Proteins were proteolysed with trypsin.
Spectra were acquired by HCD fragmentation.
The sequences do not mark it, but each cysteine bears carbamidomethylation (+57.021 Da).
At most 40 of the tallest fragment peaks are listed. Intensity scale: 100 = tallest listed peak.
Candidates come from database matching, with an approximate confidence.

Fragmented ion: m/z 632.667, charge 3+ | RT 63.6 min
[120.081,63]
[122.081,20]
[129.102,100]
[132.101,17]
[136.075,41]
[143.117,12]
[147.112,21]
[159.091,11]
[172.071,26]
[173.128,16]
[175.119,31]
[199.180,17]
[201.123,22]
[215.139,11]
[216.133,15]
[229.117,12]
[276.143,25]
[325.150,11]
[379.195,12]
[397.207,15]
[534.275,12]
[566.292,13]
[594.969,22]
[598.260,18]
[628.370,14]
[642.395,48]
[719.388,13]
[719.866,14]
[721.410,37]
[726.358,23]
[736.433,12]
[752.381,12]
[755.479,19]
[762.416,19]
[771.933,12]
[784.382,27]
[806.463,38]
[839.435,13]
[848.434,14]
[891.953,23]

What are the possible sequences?
ISKEEIEDIIKFM[+15.9949]ER
Posterior probability: 99%
Could also be: -

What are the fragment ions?
F immonium (120.081) | y1 (175.119) | y12^2 (784.382) | y14^2 (891.953) | y5 (726.358) | y14^3 (594.969) | b2 (201.123) | y4 (598.260) | a2 (173.128) | y11^2 (719.866) | y13^2 (848.434) | y6 (839.435) | y8^2 (534.275) | y12-CH4SO^2 (752.381)